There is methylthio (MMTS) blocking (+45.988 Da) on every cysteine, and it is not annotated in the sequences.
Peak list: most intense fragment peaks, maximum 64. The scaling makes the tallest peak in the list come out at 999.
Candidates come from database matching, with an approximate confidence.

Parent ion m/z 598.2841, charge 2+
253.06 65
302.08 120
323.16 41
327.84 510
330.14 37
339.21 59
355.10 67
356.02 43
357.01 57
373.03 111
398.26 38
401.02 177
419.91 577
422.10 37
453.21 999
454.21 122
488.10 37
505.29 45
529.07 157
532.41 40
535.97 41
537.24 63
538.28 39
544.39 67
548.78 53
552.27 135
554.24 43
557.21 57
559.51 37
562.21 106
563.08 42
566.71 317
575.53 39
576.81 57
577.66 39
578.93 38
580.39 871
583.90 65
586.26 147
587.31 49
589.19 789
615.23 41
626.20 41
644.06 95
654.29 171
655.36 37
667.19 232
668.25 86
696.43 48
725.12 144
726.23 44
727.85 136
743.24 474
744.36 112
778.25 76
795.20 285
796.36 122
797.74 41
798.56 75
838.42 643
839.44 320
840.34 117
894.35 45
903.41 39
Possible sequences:
- ADDVQDVPLSH (confident, 99%)
Calculated mass: 1194.5517 Da; Precursor mass error: +1.6 ppm; Matched intensity: 44%; Protein: 63 kDa sperm flagellar membrane protein (CELE_ZC247.1, G5EBP5); Measured neutral mass: 1194.554 Da; Stretches of unproven order: A1-D3, P8-H11
Fragment annotation: 453.21 -> y4, 552.27 -> y5, 667.19 -> y6, 795.20 -> y7, 894.35 -> y8, 302.08 -> b3, 401.02 -> b4, 529.07 -> b5, 644.06 -> b6, 743.24 -> b7, 778.25 -> y7-17, 626.20 -> b6-18, 725.12 -> b7-18, 373.03 -> a4, 589.19 -> precursor-18^2, 454.21 -> y4 isotope, 668.25 -> y6 isotope, 744.36 -> b7 isotope, 796.36 -> y7 isotope

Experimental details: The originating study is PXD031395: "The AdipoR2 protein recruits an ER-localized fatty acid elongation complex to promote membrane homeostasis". The study covers Caenorhabditis elegans and Homo sapiens. The sample: material: whole worms; extract: anti-HA immunoprecipitate; method: Orbitrap Fusion, CID ion trap. Protease used: trypsin. Fragmentation method: CID. Fragments were measured at unit resolution, so match them within 0.5 m/z.